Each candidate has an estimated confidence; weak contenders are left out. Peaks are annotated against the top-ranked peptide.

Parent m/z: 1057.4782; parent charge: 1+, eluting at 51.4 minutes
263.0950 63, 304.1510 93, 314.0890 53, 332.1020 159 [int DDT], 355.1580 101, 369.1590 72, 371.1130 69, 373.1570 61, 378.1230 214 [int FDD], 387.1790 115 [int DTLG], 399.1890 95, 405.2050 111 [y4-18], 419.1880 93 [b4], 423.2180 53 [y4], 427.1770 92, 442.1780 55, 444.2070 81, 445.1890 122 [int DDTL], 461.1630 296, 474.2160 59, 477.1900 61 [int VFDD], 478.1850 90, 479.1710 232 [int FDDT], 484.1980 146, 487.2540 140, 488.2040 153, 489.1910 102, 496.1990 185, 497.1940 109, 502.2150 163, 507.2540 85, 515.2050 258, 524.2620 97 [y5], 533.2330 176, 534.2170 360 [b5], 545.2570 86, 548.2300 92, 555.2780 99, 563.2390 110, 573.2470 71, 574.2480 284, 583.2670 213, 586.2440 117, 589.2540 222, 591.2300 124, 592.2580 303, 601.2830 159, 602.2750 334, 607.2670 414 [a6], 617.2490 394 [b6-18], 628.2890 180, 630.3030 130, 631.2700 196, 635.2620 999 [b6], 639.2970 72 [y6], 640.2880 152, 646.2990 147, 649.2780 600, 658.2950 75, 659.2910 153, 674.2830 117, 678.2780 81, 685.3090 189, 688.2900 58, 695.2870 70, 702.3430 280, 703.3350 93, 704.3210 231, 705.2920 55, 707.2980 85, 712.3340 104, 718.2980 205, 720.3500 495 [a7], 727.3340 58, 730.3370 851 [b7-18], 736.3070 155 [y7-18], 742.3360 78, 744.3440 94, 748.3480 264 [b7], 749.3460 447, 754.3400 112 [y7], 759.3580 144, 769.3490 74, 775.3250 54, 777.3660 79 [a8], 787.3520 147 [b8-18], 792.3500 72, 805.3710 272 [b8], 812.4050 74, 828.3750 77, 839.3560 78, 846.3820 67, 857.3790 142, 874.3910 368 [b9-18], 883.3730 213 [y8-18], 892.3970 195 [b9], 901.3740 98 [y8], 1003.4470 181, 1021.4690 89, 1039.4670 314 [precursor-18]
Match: GVFDDTLGSF - 0.99
Modified residues: none
Molecular formula: C48H68N10O17
Theoretical neutral mass: 1056.4764 Da
Error: -5.2 ppm
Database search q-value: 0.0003
Source protein: AT-rich interactive domain-containing protein 2 (ARID2, Q68CP9)
Observed mass: 1056.471 Da
Order taken from the database: G1-V2

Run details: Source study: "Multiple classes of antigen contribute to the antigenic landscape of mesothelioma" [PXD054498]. The biological material was derived from Homo sapiens. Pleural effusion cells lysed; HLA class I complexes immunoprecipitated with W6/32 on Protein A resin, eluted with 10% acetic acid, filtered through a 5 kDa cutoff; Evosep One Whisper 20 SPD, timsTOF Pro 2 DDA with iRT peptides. No protease digestion was performed before the peptides were measured. For these measurements the instrument was Bruker Daltonics timsTOF series.